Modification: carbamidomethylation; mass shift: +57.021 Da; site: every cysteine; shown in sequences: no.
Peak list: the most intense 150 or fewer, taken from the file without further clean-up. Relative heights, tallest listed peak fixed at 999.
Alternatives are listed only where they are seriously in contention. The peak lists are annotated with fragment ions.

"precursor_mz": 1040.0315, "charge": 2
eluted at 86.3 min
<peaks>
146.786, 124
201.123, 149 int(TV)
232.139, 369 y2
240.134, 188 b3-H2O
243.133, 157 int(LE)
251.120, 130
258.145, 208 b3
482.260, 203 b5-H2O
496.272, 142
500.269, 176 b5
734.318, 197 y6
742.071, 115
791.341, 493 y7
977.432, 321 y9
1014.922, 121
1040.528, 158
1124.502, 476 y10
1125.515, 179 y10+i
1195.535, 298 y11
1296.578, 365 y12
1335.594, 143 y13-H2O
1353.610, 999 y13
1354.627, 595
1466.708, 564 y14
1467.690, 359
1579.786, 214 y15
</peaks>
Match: GTVLEILGTAFSVGCQVDGR
Confidence in the match: confident, 99%
Alternative assignments: -
Modifications: only the fixed ones
Elemental formula: C89H147N25O30S
Theoretical neutral mass: 2078.0466 Da
Intensity explained: 77%
Bond coverage: 11 of 19
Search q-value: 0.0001
From protein: 60S ribosomal protein L12 (ASPBRDRAFT_27974, A0A1L9UTF8)
Position in protein: 127-146
Species: Aspergillus brasiliensis
Order not fixed by the main ion series: G1-V3, L4-E5, S12-V13, C15-D18, G19-R20

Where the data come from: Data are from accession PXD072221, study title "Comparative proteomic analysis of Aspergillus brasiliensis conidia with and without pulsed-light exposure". The material is from Aspergillus brasiliensis CBS 101740. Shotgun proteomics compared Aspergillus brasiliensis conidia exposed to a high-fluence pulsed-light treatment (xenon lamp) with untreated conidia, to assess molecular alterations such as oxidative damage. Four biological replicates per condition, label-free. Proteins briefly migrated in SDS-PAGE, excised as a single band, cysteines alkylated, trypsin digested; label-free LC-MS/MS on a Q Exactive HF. The sample: strain: CBS 101740; material: conidia; treatment: pulsed light; dose: 1.24 J/cm2. The proteins had been digested by trypsin. The instrument used was Q Exactive HF.